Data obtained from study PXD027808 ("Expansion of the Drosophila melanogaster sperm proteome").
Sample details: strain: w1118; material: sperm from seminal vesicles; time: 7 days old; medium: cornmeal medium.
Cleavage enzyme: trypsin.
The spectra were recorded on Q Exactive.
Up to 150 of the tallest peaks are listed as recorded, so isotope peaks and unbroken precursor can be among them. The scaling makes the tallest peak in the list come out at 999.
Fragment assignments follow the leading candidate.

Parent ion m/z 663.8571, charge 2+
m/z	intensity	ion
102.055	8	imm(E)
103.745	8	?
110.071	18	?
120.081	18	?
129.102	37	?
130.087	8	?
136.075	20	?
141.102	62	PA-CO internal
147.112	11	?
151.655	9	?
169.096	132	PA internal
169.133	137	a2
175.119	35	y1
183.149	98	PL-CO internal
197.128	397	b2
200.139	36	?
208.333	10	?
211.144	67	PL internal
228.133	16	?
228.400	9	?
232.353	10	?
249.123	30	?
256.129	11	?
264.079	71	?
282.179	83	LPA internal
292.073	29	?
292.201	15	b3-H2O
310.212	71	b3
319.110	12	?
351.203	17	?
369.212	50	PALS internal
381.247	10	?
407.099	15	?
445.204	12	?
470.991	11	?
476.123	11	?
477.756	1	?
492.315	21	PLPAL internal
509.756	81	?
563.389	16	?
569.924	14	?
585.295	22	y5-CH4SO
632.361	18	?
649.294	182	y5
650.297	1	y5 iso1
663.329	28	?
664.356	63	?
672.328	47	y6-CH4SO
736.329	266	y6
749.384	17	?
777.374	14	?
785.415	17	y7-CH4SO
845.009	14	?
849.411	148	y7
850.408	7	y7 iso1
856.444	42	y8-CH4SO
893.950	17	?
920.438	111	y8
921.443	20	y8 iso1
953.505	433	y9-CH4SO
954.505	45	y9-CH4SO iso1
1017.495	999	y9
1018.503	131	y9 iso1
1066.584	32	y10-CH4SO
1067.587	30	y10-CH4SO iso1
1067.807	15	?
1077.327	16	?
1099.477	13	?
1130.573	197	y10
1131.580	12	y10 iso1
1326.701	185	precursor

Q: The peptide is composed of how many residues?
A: The peptide has 12 residues.

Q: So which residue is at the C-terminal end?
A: Arginine, written R.

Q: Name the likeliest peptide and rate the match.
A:
1. VPLPALSPTM(ox)ER 0.99

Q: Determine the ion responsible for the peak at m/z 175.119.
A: mz=175.119; ion=y1; description=the last residue (R), charge 1+